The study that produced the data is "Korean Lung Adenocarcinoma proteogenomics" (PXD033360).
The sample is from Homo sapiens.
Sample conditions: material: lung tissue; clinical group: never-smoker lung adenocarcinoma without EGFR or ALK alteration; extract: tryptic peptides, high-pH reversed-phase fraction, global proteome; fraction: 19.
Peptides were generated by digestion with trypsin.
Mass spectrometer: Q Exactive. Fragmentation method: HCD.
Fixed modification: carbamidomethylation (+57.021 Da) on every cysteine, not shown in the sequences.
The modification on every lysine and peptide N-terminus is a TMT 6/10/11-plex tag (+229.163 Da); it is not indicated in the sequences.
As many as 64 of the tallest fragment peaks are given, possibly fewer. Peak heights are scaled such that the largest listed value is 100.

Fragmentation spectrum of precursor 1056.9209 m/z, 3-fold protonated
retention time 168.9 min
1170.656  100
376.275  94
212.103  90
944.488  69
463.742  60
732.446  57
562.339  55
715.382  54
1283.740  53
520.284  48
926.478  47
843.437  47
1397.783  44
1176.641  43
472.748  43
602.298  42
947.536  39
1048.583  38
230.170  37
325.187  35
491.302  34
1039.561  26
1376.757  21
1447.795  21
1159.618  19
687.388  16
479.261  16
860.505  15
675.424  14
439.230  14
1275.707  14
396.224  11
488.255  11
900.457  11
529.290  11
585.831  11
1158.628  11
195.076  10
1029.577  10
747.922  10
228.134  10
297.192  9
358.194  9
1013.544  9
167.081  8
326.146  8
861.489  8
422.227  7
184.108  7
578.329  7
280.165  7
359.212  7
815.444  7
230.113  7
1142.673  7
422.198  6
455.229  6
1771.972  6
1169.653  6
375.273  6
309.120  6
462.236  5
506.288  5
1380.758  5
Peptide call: EENIQTLLINPNIATVQTSQGLADK (very high)
Modifications: only the fixed ones
Formula: C132[13C]8H236N34[15N]2O46
Theoretical neutral mass: 3167.7444 Da
Backbone bonds with an ion: 21 of 24
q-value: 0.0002
Species: Homo sapiens
Measured neutral mass: 3167.741 Da
Order not fixed by the main ion series: P11-I13
Peaks accounted for:
1170.656  100 = b8
376.275  94 = y1
212.103  90 = int NP
944.488  69 = b6
463.742  60 = unknown
732.446  57 = y5
562.339  55 = y3
715.382  54 = b4
1283.740  53 = b9
520.284  48 = unknown
926.478  47 = b6-18
843.437  47 = b5
1397.783  44 = b10
1176.641  43 = y9
472.748  43 = unknown
602.298  42 = b3
947.536  39 = y7
1048.583  38 = y8
230.170  37 = tag ion
325.187  35 = int INP
491.302  34 = y2
1039.561  26 = b7-18
1376.757  21 = y11
1447.795  21 = y12
1159.618  19 = y9-17
687.388  16 = a4
479.261  16 = unknown
860.505  15 = y6
675.424  14 = y4
439.230  14 = int INPN
1275.707  14 = y10
396.224  11 = int PNIA
488.255  11 = b2
900.457  11 = unknown
529.290  11 = unknown
585.831  11 = unknown
1158.628  11 = y9-18
195.076  10 = unknown
1029.577  10 = unknown
747.922  10 = unknown
228.134  10 = int NI
297.192  9 = unknown
358.194  9 = unknown
1013.544  9 = unknown
167.081  8 = unknown
326.146  8 = int NPN
861.489  8 = unknown
422.227  7 = unknown
184.108  7 = int NP-28
578.329  7 = unknown
280.165  7 = unknown
359.212  7 = b1
815.444  7 = a5
230.113  7 = int QT
1142.673  7 = unknown
422.198  6 = unknown
455.229  6 = unknown
1771.972  6 = y15
1169.653  6 = unknown
375.273  6 = unknown
309.120  6 = unknown
462.236  5 = unknown
506.288  5 = unknown
1380.758  5 = b10-17